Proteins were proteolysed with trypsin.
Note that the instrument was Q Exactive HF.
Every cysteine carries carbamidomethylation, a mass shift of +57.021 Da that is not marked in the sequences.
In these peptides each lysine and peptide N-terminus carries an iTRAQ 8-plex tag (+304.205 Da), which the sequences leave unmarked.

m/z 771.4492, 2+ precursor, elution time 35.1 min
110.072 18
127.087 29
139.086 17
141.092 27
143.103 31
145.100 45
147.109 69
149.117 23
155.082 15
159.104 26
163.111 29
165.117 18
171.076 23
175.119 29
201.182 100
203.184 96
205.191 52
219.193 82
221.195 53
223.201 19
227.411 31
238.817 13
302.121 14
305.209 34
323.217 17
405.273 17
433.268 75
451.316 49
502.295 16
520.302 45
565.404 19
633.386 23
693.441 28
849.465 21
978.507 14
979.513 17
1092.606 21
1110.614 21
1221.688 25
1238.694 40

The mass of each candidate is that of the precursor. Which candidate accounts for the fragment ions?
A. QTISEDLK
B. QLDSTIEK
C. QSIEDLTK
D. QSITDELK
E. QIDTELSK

Selected: D, QSITDELK. Ion matches (b and y): 3 for A, 4 for B, 4 for C, 7 for D and 2 for E.

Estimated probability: 98%
Peaks accounted for: a1 = 405.273 | b1 = 433.268 | y1 = 451.316 | b2-H2O = 502.295 | b2 = 520.302 | b3 = 633.386 | y3 = 693.441 | b5 = 849.465 | b6 = 978.507 | b6 M+1 = 979.513 | y7-NH3 = 1092.606